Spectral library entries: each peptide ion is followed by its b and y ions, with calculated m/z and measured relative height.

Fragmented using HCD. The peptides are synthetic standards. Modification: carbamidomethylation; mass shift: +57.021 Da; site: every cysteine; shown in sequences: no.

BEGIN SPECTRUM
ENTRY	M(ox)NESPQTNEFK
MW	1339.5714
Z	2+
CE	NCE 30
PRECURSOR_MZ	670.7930
147.1128, 84 y1+
262.0856, 485 b2+
294.1812, 170 y2+
391.1282, 283 b3+
423.2238, 58 y3+
432.2165, 121 y7++
475.7325, 8 y8++
478.1602, 130 b4+
537.2667, 105 y4+
638.3144, 206 y5+
766.3730, 69 y6+
863.4258, 999 y7+
918.3622, 24 b8+
950.4578, 646 y8+
1047.4048, 14 b9+
1079.5004, 220 y9+
1193.5433, 88 y10+
END SPECTRUM

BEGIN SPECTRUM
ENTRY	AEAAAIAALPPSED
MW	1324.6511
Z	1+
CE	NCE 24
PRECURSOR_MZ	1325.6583
343.1612, 2 b4+
414.1983, 11 b5+
447.1722, 4 y4+
527.2824, 46 b6+
544.2249, 999 y5+
598.3195, 80 b7+
657.3090, 74 y6+
669.3566, 353 b8+
728.3461, 22 y7+
782.4407, 452 b9+
799.3832, 27 y8+
879.4935, 21 b10+
912.4673, 6 y9+
983.5044, 3 y10+
1192.6208, 11 b13+
END SPECTRUM

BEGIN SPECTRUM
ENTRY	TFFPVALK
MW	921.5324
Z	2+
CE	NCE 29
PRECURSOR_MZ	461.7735
147.1128, 62 y1+
249.1234, 499 b2+
264.1812, 47 y5++
331.2340, 155 y3+
337.7154, 108 y6++
527.3552, 699 y5+
674.4236, 999 y6+
821.4920, 120 y7+
END SPECTRUM

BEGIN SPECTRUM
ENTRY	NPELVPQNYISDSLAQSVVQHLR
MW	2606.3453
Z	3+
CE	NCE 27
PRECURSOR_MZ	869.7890
175.1190, 32 y1+
212.1030, 120 b2+
288.2030, 19 y2+
341.1456, 117 b3+
425.2619, 30 y3+
454.2296, 257 b4+
519.2961, 9 y9++
553.2980, 207 b5+
619.3542, 12 y11++
652.3889, 41 y5+
676.8677, 8 y12++
720.3837, 16 y13++
751.4573, 20 y6+
776.9257, 17 y14++
778.4094, 8 b7+
838.4894, 51 y7+
858.4574, 27 y15++
892.4523, 12 b8+
915.4789, 29 y16++
966.5479, 47 y8+
979.5081, 20 y17++
1028.0345, 999 y18++
1037.5851, 58 y9+
1055.5156, 5 b9+
1077.5687, 179 y19++
1134.1107, 59 y20++
1150.6691, 8 y10+
1168.5997, 6 b10+
1198.6321, 17 y21++
1237.7012, 29 y11+
1352.7281, 13 y12+
1439.7601, 43 y13+
1457.6907, 5 b13+
1552.8442, 10 y14+
1715.9075, 6 y15+
1829.9504, 8 y16+
END SPECTRUM

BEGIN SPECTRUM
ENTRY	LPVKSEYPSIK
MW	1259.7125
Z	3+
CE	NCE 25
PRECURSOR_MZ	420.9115
147.1128, 47 y1+
211.1441, 25 b2+
222.6445, 46 y4++
260.1969, 18 y2+
304.1761, 9 y5++
327.6947, 3 b6++
347.2289, 20 y3+
409.2263, 16 b7++
444.2816, 136 y4+
457.7527, 3 b8++
476.2609, 102 y8++
501.2687, 14 b9++
525.7951, 122 y9++
574.3215, 999 y10++
607.3450, 38 y5+
654.3821, 14 b6+
736.3876, 18 y6+
817.4454, 22 b7+
823.4196, 113 y7+
951.5146, 93 y8+
1001.5302, 25 b9+
1050.5830, 14 y9+
END SPECTRUM